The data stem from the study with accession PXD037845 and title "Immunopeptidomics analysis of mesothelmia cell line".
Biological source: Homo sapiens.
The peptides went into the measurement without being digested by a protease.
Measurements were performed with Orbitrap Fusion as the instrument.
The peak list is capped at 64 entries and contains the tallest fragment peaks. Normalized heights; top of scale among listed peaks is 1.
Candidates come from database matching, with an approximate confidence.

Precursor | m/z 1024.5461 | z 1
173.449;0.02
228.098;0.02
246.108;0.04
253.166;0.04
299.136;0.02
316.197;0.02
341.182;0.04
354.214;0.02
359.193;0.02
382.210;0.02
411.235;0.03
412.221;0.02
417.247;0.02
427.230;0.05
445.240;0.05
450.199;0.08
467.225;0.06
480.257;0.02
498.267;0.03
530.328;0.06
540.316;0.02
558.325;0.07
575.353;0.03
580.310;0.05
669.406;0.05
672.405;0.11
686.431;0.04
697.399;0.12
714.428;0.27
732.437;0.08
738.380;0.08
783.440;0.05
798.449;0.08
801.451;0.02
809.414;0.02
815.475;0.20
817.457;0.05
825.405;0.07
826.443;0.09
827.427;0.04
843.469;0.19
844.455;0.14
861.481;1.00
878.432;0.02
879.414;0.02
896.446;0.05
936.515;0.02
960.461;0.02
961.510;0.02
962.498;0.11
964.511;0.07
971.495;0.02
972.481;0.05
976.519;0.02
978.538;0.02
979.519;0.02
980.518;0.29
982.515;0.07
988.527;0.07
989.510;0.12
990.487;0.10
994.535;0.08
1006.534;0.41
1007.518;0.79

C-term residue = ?
Y = tyrosine.

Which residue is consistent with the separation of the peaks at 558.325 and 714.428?
The distance between the peaks is 156.103, which fits the residue mass of arginine (R), 156.101.

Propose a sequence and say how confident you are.
KASGTLREY
Confidence: near certain

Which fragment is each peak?
228.098 int. SGT-H2O; 246.108 int. SGT; 359.193 int. SGTL; 417.247 a5; 427.230 b5-H2O; 445.240 b5; 467.225 y3; 530.328 a6; 540.316 b6-H2O; 558.325 b6; 580.310 y4; 686.431 a7; 697.399 b7-NH3; 714.428 b7; 738.380 y6; 815.475 a8; 825.405 y7; 826.443 b8-NH3; 843.469 b8; 878.432 y8-H2O; 879.414 y8-NH3; 896.446 y8; 1006.534 precursor-H2O; 1007.518 precursor-NH3

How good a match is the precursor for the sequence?
Error in ppm: +3.8 (calculated m/z 1024.5422).